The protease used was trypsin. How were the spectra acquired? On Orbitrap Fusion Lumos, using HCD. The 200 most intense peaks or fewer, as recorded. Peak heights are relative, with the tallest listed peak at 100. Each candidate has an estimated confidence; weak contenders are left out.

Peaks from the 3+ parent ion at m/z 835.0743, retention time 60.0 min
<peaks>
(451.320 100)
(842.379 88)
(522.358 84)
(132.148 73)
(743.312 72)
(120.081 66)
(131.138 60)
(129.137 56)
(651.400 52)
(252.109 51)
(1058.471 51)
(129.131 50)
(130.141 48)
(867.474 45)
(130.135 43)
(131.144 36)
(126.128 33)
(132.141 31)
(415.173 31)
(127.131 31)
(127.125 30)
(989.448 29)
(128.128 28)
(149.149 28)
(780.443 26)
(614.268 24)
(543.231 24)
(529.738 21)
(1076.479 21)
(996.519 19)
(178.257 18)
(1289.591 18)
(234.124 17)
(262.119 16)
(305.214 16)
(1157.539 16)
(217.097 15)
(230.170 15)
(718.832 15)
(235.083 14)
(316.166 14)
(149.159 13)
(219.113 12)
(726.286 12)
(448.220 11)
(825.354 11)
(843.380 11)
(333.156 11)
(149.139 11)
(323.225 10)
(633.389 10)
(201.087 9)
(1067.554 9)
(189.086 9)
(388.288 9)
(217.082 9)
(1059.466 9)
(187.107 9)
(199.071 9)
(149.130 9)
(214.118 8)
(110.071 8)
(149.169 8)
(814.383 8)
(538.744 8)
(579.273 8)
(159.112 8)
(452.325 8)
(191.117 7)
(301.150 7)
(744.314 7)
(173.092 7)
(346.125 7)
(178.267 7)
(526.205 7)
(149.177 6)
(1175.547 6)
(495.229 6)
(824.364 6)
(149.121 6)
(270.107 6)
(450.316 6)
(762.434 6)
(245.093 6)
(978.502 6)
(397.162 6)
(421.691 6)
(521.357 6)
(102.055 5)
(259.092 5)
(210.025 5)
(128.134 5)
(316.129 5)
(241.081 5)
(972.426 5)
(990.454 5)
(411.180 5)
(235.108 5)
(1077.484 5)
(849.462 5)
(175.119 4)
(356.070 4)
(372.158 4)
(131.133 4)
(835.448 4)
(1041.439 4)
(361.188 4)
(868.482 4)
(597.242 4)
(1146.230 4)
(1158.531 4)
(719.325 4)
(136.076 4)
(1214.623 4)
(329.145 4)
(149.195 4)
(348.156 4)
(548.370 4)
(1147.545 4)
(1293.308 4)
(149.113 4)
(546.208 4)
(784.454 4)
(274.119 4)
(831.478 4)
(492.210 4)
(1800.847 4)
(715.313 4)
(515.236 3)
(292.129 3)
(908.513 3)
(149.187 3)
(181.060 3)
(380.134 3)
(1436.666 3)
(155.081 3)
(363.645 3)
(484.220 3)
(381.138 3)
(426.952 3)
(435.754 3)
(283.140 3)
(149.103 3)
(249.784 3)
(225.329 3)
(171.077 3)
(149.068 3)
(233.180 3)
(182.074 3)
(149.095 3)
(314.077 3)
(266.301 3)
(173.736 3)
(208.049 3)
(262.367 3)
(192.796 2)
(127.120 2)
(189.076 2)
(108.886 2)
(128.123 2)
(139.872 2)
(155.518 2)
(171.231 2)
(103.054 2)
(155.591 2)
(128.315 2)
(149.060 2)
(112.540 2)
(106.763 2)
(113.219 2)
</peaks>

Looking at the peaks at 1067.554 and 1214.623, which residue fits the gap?
Measured gap 147.069 versus residue mass 147.068: a match to phenylalanine (F).

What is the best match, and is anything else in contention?
NHYQAEVFSVNFAESEEAK(tmtpro)
P(correct): 99%
Could also be: none close

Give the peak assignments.
102.055 is imm(E) | 110.071 is imm(H) | 120.081 is imm(F) | 126.128 is reporter | 127.120 is reporter | 127.125 is reporter | 127.131 is reporter | 128.123 is reporter | 128.128 is reporter | 128.134 is reporter | 129.131 is reporter | 129.137 is reporter | 130.135 is reporter | 130.141 is reporter | 131.133 is reporter | 131.138 is reporter | 131.144 is reporter | 132.141 is reporter | 132.148 is reporter | 136.076 is imm(Y) | 159.112 is internal SV-CO | 173.092 is internal AE-CO | 187.107 is internal SV | 189.086 is internal ES-CO | 191.117 is internal FA-CO | 199.071 is internal ES-H2O | 201.087 is internal AE | 214.118 is internal VN | 217.082 is internal ES | 217.097 is internal FS-H2O | 219.113 is internal FA | 234.124 is internal NF-CO | 235.083 is b2-NH3 | 235.108 is internal FS | 241.081 is internal EE-H2O | 252.109 is b2 | 259.092 is internal EE | 262.119 is internal NF | 283.140 is internal SVN-H2O | 292.129 is internal YQ | 301.150 is internal SVN | 305.214 is whole tag | 329.145 is internal QAE | 333.156 is internal NFA | 346.125 is internal ESE | 348.156 is internal FAE | 361.188 is internal VNF | 363.645 is b6-NH3^2 | 372.158 is b6^2 | 397.162 is b3-H2O | 415.173 is b3 | 421.691 is b7^2 | 448.220 is internal FSVN | 451.320 is y1 | 452.325 is y1 M+1 | 492.210 is internal YQAE | 495.229 is b8^2 | 515.236 is a4 | 522.358 is y2 | 526.205 is b4-NH3 | 529.738 is b9-H2O^2 | 538.744 is b9^2 | 543.231 is b4 | 579.273 is b10-H2O^2 | 597.242 is b5-NH3 | 614.268 is b5 | 633.389 is y3-H2O | 651.400 is y3 | 715.313 is a6 | 718.832 is b12^2 | 726.286 is b6-NH3 | 743.312 is b6 | 744.314 is b6 M+1 | 762.434 is y4-H2O | 780.443 is y4 | 814.383 is a7 | 824.364 is b7-H2O | 825.354 is b7-NH3 | 842.379 is b7 | 843.380 is b7 M+1 | 849.462 is y5-H2O | 867.474 is y5 | 868.482 is y5 M+1 | 972.426 is b8-NH3 | 978.502 is y6-H2O | 989.448 is b8 | 990.454 is b8 M+1 | 996.519 is y6 | 1058.471 is b9-H2O | 1059.466 is b9-H2O M+1 | 1067.554 is y7 | 1076.479 is b9 | 1077.484 is b9 M+1 | 1157.539 is b10-H2O | 1175.547 is b10 | 1214.623 is y8 | 1289.591 is b11 | 1436.666 is b12